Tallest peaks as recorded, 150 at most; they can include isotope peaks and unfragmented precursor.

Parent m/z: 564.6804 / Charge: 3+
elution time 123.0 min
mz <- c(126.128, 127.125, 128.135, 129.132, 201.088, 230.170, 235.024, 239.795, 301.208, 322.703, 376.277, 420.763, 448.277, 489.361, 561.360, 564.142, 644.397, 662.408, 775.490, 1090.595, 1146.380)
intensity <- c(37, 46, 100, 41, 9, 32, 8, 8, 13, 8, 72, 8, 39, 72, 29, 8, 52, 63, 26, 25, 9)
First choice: (tmt)-AFLTLAEDILK(tmt)
Confidence: high, 99%
Precursor mass error: -4.8 ppm; Explained intensity: 93%; Bonds covered: 8 of 10; Taxon: Danio rerio
Labelled peaks: reporter ion (128.135) | y2 (489.361) | y1 (376.277) | b4 (662.408) | b4-H2O (644.397) | reporter ion (127.125) | reporter ion (129.132) | b2 (448.277) | reporter ion (126.128) | whole tag (230.170) | b3 (561.360) | b5 (775.490) | b8 (1090.595) | b1 (301.208) | int(AE) (201.088)

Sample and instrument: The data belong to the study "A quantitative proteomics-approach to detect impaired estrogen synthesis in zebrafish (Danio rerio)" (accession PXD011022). The biological material was derived from Danio rerio. The protein sample was treated with trypsin for digestion. These spectra were measured on Q Exactive.